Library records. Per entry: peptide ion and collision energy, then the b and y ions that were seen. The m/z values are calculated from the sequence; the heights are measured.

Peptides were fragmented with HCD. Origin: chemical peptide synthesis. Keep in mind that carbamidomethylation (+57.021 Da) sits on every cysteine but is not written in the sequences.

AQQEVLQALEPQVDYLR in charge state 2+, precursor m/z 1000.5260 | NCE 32
175.119 80 y1
200.103 120 b2
288.203 20 y2
328.162 130 b3
451.266 200 y3
457.204 220 b4
556.273 130 b5
566.293 100 y4
665.362 20 y5
669.357 90 b6
797.415 20 b7
868.452 90 b8
890.473 999 y7
981.536 20 b9
1019.516 380 y8
1132.600 430 y9
1203.637 480 y10
1331.695 320 y11
1444.779 340 y12
1543.848 100 y13
1672.891 20 y14

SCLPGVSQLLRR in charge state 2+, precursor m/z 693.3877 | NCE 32
175.119 519 y1
248.070 989 b2
331.220 30 y2
361.154 170 b3
386.743 40 y6++
444.304 30 y3
513.314 999 y9++
557.388 20 y4
569.856 250 y10++
614.297 50 b6
649.872 70 y11++
772.479 110 y6
871.547 40 y7
928.569 50 y8
942.471 30 b9
1025.621 420 y9
1138.705 40 y10
1211.656 160 b11

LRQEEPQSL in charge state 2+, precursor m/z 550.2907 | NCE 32
132.102 140 y1
219.134 310 y2
270.192 40 b2
328.672 50 b5++
347.193 10 y3
377.198 80 b6++
398.251 30 b3
441.227 50 b7++
444.245 110 y4
484.743 60 b8++
527.294 170 b4
656.336 999 b5
753.389 70 b6
881.448 350 b7
968.480 40 b8

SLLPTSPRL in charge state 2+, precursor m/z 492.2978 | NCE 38
201.123 390 b2
314.207 10 b3
335.698 180 y6++
385.256 70 y3
472.288 160 y4
573.336 330 y5
670.388 999 y6
783.472 100 y7

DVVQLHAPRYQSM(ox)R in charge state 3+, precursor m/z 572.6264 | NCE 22
215.103 466 b2
314.171 200 b3
442.230 133 b4
477.235 266 y7++
512.753 533 y8++
555.314 133 b5
581.283 932 y9++
637.825 599 y10++
692.373 133 b6
701.854 999 y11++
751.388 932 y12++
763.410 67 b7

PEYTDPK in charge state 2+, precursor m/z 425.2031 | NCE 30
147.113 150 y1
227.103 380 b2
244.166 999 y2
390.166 130 b3
491.214 30 b4
606.241 230 b5
623.304 60 y5
752.346 50 y6

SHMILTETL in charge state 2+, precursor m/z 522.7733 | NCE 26
132.102 689 y1
225.098 220 b2
233.150 999 y2
342.181 30 b6++
356.139 260 b3
362.192 40 y3
406.702 50 b7++
457.226 180 b8++
463.240 30 y4
469.223 480 b4
576.324 30 y5
582.307 549 b5
683.354 330 b6
812.397 759 b7
913.445 450 b8

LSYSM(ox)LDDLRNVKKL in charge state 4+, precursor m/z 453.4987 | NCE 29
132.102 60 y1
201.123 230 b2
260.197 430 y2
290.868 60 y7+++
364.187 20 b3
379.256 70 y6++
388.292 70 y3
435.798 639 y7++
451.219 90 b4
454.259 40 y11+++
483.269 140 y12+++
493.311 220 y8++
537.624 170 y13+++
550.825 539 y9++
560.631 90 b14+++
566.635 50 y14+++
598.254 60 b5
607.367 569 y10++
680.884 260 y11++
724.401 999 y12++
805.932 30 y13++
870.588 20 y7
985.615 20 y8
1100.642 20 y9
1213.726 20 y10

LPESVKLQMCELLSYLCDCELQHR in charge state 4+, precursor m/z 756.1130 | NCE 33
175.119 360 y1
211.144 240 b2
312.178 380 y2
340.187 90 b3
421.701 130 y6++
440.236 350 y3
479.214 80 y7++
526.287 50 b5
553.320 380 y4
559.229 300 y8++
615.771 310 y9++
654.382 70 b6
658.323 300 b11++
682.363 260 y5
697.303 160 y10++
714.865 140 b12++
740.819 380 y11++
797.361 230 y12++
842.394 539 y6
853.903 80 y13++
894.755 60 y21+++
937.769 70 y22+++
957.421 639 y7
1026.565 50 b9
1117.451 999 y8
1127.989 50 y17++
1184.531 60 y18++
1230.535 420 y9
1315.638 60 b11
1393.599 170 y10
1428.723 80 b12
1480.631 220 y11
1593.715 90 y12

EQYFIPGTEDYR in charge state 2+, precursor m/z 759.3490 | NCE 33
175.119 40 y1
258.108 230 b2
338.182 380 y2
419.190 30 y7++
421.172 150 b3
453.209 30 y3
568.240 40 b4
740.321 50 y6
837.374 999 y7
950.458 110 y8
1097.526 100 y9
1260.589 90 y10

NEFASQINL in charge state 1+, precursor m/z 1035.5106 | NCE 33
244.093 739 b2
246.145 110 y2
391.161 999 b3
462.198 420 b4
549.230 120 b5
677.289 130 b6
790.373 60 b7

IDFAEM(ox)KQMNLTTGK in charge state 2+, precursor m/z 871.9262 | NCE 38
147.113 450 y1
204.134 999 y2
229.118 609 b2
305.182 869 y3
376.187 340 b3
406.230 549 y4
447.224 140 b4
510.779 120 y9++
584.297 130 y10++
633.357 190 y6
684.336 130 y12++
764.397 300 y7
892.456 470 y8
979.455 130 b8
1020.551 260 y9

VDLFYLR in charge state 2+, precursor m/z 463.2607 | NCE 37
175.119 719 y1
215.103 500 b2
288.203 190 y2
328.187 50 b3
451.266 739 y3
598.335 989 y4
711.419 999 y5
826.446 769 y6